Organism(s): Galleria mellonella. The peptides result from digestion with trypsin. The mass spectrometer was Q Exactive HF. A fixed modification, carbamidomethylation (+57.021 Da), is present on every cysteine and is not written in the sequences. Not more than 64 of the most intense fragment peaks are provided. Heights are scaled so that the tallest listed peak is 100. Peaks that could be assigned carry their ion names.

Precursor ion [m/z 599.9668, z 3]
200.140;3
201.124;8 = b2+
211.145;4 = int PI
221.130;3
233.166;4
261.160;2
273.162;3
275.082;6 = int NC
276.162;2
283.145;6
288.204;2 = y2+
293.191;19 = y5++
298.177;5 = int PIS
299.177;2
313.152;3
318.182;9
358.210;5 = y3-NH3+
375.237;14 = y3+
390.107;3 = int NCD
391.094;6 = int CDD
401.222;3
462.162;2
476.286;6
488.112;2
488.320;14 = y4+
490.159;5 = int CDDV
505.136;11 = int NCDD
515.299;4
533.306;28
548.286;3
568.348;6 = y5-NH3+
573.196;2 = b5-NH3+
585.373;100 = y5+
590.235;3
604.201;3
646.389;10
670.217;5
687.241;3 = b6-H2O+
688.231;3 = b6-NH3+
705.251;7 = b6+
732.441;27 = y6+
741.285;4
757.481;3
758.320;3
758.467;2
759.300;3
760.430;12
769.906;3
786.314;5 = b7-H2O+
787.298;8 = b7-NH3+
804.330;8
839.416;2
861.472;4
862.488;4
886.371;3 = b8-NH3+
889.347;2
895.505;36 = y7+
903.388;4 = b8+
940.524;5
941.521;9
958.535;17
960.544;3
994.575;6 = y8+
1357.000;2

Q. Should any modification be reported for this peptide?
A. No, none.

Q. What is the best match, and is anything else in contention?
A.
#1 SLNCDDVVYFPISLR (99%)
Apparently also in the isolation window: LGFLTFCPTNLGTTVR/3 at m/z 599.65, with b3+ (318.182) | y4+ (476.286) | y5+ (533.306) | y6+ (646.389) | y7+ (760.430) | b7+ (839.416) | y9+ (958.535)